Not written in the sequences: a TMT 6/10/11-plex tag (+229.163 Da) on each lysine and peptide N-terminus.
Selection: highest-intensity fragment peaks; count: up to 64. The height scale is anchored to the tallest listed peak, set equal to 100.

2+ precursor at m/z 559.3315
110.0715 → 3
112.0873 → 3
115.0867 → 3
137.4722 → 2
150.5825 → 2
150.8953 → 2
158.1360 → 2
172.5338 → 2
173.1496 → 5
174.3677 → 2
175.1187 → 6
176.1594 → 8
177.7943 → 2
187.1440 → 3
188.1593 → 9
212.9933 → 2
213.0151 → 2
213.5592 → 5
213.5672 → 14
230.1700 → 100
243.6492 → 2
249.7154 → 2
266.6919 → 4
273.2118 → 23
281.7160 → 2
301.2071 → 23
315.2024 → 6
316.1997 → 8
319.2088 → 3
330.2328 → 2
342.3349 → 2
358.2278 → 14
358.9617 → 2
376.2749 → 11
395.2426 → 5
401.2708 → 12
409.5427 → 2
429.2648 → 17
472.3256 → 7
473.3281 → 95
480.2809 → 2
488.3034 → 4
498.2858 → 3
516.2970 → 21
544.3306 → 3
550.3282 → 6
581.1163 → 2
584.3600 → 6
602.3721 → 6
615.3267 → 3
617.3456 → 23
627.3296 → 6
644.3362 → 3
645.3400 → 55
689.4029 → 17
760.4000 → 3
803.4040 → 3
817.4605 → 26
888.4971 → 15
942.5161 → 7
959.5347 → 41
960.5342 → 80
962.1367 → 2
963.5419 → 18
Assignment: AGASEPK
Confidence in the match: 0.99
Chemical formula: C43[13C]8H86N10[15N]2O15 | Calculated mass: 1116.6545 Da | Error: -5.4 ppm | Bonds covered: 6 of 6 | Source protein: Myosin-binding protein C, slow-type (MYBPC1, A0A3Q2L3W6) | Precursor neutral mass: 1116.648 Da
Ions assigned:
- 230.17: cleaved tag
- 473.33: y2
- 645.34: b5
- 817.46: y6
- 617.35: a5
- 301.21: b1
- 273.21: a1
- 516.30: b4
- 689.40: y4
- 429.26: b3
- 358.23: b2
- 401.27: a3
- 376.27: y1
- 550.33: precursor-H2O++
- 602.37: y3
- 627.33: b5-H2O
- 584.36: y3-H2O
- 488.30: a4
- 498.29: b4-H2O
- 330.23: a2

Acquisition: The sample was prepared from Equus caballus. The study asks which molecular changes drive myofibrillar myopathy (MFM) in Warmblood horses. Gluteus medius biopsies from 5 MFM and 4 control Warmblood horses were profiled by TMT10 quantitative proteomics alongside a separate mRNA-seq dataset. Experimental condition: strain: Warmblood; material: gluteus medius muscle; mixed groups: myofibrillar myopathy and control horses in one TMT10 set; extract: RIPA buffer protein extract, tryptic peptides. The digesting enzyme was trypsin. Run on Q Exactive HF.